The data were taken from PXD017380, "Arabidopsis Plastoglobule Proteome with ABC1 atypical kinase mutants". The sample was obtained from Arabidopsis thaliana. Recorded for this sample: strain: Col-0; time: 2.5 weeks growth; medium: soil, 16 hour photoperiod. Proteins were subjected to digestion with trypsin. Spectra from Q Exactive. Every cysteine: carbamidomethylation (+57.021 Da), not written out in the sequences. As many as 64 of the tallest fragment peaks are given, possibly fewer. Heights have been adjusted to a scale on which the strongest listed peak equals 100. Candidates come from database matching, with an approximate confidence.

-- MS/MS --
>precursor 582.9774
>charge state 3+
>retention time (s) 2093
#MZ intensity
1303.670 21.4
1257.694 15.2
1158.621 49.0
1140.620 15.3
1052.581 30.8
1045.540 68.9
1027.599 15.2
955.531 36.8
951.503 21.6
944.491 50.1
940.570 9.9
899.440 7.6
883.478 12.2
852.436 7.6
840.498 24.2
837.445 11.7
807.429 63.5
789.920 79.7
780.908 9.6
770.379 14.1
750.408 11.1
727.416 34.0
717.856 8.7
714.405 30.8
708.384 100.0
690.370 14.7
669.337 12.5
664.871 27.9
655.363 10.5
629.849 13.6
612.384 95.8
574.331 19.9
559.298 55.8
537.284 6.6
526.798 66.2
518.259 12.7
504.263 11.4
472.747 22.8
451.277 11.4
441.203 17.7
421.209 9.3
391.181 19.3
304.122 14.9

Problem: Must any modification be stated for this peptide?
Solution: Modifications to report: none.

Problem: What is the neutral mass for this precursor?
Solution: 1745.910 Da, the result of (m/z minus 1.00728) times 3.

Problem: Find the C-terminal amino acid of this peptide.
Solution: K = lysine.

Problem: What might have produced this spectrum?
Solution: APYSAVITHGFVLDEK 99%

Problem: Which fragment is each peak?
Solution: 391.18 -> y(3) +DEK, 504.26 -> y(4) +L, 750.41 -> y(6) +FV, 807.43 -> y(7) +G, 944.49 -> y(8) +H, 472.75 -> y(8)²⁺, 1045.54 -> y(9) +T, 1158.62 -> y(10) +I, 1257.69 -> y(11) +V, 664.87 -> y(12)²⁺ +A, 708.38 -> y(13)²⁺ +S, 789.92 -> y(14)²⁺ +Y, 559.30 -> y(15)³⁺ +P, 1140.62 -> y(10)-H2O, 780.91 -> y(14)-H2O²⁺, 421.21 -> int. YSAV